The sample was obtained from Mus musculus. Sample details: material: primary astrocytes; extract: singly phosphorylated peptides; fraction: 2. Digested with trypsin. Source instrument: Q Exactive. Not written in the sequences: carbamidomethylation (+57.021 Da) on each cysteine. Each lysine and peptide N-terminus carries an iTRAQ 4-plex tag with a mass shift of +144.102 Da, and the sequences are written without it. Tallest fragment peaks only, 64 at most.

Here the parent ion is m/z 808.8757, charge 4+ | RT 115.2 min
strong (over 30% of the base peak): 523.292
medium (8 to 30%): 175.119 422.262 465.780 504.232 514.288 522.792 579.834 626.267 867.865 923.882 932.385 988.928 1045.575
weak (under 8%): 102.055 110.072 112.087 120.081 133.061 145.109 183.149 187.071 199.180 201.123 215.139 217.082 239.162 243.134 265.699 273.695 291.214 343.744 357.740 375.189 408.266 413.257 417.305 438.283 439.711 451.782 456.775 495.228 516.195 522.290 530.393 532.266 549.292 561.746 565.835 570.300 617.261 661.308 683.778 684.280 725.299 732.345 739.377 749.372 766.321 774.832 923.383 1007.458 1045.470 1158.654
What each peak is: {"b7++": 523.29, "y10++": 626.27, "y15-H3PO4++": 867.87, "b7": 1045.58, "y8++": 504.23, "b8++": 579.83, "y1": 175.12, "b7-H2O++": 514.29, "b5++": 422.26, "y16-H3PO4++": 932.39, "b6++": 465.78, "y17-H3PO4++": 988.93, "immonium E": 102.06, "b2": 530.39, "y13-H3PO4++": 774.83, "y12-H3PO4++": 725.30, "y10-H2O++": 617.26, "whole tag": 145.11, "b4++": 357.74, "y9++": 561.75, "y7++": 439.71, "y6-NH3": 732.35, "int EG": 187.07, "y8-H2O++": 495.23, "y4": 549.29, "immonium R-NH3": 112.09, "y11++ 13C": 684.28, "b1": 417.31, "int LE": 243.13, "y8": 1007.46, "int PSESD": 516.20, "int LE-CO": 215.14, "b8": 1158.65, "y11++": 683.78, "b6-H2O++": 456.78, "y6": 749.37, "b2++": 265.70, "y5-NH3": 661.31, "y4-NH3": 532.27, "b5-H2O++": 413.26, "y18-H3PO4++": 1045.47, "int SE": 217.08, "y6++": 375.19}
ID: KLPSESDLLEGEVT(ph)DEDEEAEMSRR, confident, 99%
Elemental formula: C124[13C]6H215N34[15N]2O55PS
Monoisotopic mass: 3231.4734 Da
Share of listed intensity explained: 81%
Cleavages seen: 15 of 24
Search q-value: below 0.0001
Protein: Inactive phospholipase C-like protein 1 (Plcl1, Q3USB7)
Order taken from the database: P3-S4, L9-T14, A20-E21, M22-R24